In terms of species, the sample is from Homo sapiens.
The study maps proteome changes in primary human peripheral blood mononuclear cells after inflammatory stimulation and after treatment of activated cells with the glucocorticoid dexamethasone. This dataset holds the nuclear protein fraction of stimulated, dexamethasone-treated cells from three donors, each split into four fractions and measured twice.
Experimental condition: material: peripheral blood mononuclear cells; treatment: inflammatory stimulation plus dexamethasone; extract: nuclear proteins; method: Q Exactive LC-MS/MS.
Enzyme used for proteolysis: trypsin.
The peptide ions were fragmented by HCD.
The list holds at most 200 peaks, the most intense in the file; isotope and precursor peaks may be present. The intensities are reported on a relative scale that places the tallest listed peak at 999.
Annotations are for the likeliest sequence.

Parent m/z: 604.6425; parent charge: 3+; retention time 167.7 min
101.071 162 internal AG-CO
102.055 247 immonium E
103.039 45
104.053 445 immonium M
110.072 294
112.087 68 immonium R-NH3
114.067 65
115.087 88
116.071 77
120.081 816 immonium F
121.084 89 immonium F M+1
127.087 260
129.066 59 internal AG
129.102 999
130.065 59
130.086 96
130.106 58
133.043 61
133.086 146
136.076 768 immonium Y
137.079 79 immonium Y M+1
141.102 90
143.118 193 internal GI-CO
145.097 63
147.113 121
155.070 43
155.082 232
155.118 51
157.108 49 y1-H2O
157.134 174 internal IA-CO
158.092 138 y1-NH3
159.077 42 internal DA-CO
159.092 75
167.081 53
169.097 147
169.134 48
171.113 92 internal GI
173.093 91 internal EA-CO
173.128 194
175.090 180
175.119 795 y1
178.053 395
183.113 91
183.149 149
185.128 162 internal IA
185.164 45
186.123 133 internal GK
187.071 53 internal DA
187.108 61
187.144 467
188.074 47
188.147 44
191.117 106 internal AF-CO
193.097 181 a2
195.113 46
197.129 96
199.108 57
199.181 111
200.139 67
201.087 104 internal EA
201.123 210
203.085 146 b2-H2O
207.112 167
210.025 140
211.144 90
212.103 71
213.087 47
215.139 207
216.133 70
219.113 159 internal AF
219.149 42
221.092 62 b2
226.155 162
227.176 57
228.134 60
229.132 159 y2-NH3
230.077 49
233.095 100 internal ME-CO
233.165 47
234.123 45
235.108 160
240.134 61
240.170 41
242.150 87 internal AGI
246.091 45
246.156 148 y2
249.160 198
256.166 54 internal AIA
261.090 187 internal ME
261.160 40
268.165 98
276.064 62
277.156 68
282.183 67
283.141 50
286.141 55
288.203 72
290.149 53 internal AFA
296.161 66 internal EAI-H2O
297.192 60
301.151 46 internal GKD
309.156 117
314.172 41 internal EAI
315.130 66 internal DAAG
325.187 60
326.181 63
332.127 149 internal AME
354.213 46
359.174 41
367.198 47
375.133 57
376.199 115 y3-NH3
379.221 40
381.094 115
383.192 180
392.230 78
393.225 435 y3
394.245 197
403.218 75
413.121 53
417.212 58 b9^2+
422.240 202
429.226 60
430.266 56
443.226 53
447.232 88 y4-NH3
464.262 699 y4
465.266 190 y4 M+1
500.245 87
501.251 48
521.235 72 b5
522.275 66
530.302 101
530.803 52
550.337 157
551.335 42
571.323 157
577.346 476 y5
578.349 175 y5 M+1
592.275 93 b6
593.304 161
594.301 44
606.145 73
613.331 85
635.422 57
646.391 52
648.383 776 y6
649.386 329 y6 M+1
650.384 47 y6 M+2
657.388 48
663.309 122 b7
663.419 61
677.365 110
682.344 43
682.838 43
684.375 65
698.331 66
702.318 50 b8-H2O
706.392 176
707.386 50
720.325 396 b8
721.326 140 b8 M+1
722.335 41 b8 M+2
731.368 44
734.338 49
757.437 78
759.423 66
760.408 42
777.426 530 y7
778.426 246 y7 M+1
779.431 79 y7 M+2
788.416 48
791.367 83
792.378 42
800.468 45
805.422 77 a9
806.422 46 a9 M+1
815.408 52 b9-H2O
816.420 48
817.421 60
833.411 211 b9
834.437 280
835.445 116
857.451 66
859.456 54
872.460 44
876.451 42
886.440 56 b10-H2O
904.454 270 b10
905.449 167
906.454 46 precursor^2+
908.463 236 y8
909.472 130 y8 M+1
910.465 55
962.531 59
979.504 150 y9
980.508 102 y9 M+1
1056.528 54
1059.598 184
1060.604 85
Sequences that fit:
- GYGKDAAGIAMEAIAFAR - 0.99
Chemical formula: C80H126N22O24S
Precursor error: +1.1 ppm
Matched intensity: 50%
Taxon: Homo sapiens
Measured neutral mass: 1810.906 Da